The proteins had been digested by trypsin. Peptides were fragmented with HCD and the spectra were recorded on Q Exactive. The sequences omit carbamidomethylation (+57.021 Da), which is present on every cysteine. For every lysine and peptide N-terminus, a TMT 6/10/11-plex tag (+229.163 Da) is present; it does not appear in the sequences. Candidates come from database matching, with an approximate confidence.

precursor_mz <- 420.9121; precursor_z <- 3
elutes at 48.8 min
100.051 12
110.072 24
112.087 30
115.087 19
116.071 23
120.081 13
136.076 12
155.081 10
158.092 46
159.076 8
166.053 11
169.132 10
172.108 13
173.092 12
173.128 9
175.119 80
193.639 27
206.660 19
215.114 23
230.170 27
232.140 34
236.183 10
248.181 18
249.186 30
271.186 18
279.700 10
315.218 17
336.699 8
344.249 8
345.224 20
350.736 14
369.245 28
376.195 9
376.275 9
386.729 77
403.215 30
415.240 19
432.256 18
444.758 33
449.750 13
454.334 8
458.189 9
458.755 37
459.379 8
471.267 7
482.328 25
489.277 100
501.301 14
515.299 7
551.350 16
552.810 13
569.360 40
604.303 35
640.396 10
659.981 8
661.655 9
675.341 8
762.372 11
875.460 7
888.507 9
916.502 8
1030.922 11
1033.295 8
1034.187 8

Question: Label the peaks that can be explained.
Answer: y(1) at 175.119, y(2) at 232.140, y(3) at 345.224, y(4) at 432.256, y(5) at 489.277, y(6) at 604.303, y(7) at 675.341, y(8) at 762.372, y(9) at 875.460, b(1)^2 at 193.639, b(5)^2 at 386.729, b(6)^2 at 415.240, b(7) at 916.502, b(7)^2 at 458.755, b(8)^2 at 515.299, y(1)-NH3 at 158.092, y(2)-NH3 at 215.114, y(5)-H2O at 471.267, b(2)-NH3 at 482.328, b(3)-NH3 at 569.360, b(4)-NH3 at 640.396, b(7)-H2O^2 at 449.750, a(7) at 888.507, int(SA) at 159.076, imm R-NH3 at 112.087, tag ion at 230.170

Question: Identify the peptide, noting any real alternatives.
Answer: RLSADGSLGR
Est. probability: 99%

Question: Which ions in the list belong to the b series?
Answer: b1, b5, b6, b7 and b8.

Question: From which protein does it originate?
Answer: Ras and Rab interactor 1 (Rin1, Q921Q7), residues 444 to 453.